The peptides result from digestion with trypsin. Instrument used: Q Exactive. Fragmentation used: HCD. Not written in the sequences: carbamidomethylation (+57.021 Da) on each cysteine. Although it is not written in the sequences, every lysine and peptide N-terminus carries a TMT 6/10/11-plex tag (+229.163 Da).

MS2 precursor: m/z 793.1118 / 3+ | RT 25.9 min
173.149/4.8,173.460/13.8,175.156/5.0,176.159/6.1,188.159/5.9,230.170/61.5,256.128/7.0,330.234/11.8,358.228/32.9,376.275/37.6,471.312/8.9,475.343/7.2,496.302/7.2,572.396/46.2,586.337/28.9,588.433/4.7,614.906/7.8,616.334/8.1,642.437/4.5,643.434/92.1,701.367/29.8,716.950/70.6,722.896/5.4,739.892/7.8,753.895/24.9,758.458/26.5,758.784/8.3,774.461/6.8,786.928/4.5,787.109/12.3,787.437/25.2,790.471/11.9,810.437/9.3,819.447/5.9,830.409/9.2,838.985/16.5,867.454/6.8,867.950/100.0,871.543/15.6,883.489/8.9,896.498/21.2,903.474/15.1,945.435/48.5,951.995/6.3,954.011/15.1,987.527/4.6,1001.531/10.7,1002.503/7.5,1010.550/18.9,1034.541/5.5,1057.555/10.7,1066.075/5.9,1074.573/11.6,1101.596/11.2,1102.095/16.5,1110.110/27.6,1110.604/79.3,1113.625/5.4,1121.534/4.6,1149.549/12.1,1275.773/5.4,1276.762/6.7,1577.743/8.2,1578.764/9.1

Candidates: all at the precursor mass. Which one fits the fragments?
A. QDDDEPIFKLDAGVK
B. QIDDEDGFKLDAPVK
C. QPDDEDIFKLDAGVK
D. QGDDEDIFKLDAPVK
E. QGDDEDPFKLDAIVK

B fits best.

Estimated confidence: confident
Annotated peaks: 376.275 = y(1)+ +K; 475.343 = y(2)+ +V; 572.396 = y(3)+ +P; 643.434 = y(4)+ +A; 758.458 = y(5)+ +D; 871.543 = y(6)+ +L; 614.906 = y(7)++ +K; 716.950 = y(9)++ +GF; 774.461 = y(10)++ +D; 838.985 = y(11)++ +E; 896.498 = y(12)++ +D; 954.011 = y(13)++ +D; 1010.550 = y(14)++ +I; 358.228 = b(1)+ +Q; 471.312 = b(2)+ +I; 586.337 = b(3)+ +D; 701.367 = b(4)+ +D; 830.409 = b(5)+ +E; 945.435 = b(6)+ +D; 753.895 = b(9)++ +GFK; 810.437 = b(10)++ +L; 867.950 = b(11)++ +D; 903.474 = b(12)++ +A; 951.995 = b(13)++ +P; 1001.531 = b(14)++ +V; 330.234 = a(1)+; 787.109 = precursor-H2O+++; 787.437 = precursor-NH3+++; 230.170 = whole tag